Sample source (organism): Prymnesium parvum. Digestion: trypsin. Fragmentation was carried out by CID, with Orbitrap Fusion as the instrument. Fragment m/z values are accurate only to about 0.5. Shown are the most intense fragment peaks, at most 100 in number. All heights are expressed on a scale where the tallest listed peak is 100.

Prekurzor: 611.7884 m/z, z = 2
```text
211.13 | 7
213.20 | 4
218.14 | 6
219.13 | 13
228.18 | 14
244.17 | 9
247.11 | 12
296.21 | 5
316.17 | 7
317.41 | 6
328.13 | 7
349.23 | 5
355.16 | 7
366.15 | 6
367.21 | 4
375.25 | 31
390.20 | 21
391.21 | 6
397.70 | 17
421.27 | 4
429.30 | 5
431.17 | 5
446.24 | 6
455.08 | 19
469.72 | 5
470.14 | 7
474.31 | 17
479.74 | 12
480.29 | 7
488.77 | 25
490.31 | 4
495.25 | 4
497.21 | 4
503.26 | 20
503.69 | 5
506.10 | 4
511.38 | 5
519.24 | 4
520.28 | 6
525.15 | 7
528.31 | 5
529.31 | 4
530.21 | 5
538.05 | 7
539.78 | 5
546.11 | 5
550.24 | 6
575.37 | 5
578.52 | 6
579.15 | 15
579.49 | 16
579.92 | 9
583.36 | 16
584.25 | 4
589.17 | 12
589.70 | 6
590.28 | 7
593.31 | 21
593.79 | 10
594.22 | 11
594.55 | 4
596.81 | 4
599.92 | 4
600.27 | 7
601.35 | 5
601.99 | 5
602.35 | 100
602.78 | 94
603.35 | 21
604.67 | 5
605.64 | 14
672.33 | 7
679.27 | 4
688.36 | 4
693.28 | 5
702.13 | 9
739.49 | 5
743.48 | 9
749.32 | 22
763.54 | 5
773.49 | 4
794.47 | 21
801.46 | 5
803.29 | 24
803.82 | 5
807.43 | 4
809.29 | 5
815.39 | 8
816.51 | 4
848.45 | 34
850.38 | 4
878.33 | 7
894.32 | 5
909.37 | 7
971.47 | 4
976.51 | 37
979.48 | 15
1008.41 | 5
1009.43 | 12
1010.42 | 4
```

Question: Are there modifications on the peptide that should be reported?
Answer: Yes, as follows: carbamidomethylation on C6.

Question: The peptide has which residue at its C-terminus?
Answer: It is lysine (K).

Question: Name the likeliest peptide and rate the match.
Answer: FVQVDC[Carbamidomethyl]TEPK [near certain]

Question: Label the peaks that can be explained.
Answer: 219.13 is a2, 244.17 is y2, 247.11 is b2, 375.25 is b3, 474.31 is y4 or b4, 488.77 is y8++, 602.35 is p-H2O++, 749.32 is y6, 848.45 is y7, 850.38 is b7, 976.51 is y8, 979.48 is b8

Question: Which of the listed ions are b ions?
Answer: b2, b3, b7 and b8.